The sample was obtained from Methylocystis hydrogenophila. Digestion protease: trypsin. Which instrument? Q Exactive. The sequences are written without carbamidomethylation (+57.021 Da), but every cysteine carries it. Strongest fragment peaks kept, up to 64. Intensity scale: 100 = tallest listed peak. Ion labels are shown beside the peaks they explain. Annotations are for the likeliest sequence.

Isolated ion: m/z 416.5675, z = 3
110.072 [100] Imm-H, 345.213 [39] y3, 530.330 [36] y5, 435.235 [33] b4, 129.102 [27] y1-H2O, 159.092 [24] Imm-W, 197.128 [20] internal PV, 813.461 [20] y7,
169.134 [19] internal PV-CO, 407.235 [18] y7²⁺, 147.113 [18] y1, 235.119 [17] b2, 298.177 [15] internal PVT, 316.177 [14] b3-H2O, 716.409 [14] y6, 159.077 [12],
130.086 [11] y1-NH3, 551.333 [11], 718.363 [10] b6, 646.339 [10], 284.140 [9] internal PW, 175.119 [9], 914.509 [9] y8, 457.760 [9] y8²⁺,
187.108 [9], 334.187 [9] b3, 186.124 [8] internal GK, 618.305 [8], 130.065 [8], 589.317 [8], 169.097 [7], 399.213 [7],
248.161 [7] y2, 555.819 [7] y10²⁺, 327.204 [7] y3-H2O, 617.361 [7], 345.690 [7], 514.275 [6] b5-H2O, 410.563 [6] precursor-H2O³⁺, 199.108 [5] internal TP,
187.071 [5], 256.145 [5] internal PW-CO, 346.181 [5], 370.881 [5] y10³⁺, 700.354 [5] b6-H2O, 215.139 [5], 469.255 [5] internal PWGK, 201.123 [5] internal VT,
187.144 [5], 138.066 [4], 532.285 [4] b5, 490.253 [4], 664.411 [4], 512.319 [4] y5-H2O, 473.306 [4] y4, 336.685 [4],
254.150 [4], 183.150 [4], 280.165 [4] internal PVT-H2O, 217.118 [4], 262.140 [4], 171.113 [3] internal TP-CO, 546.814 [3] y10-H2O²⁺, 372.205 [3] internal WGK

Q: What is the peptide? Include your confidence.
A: HPVTPWGKPTK
Certainty: secure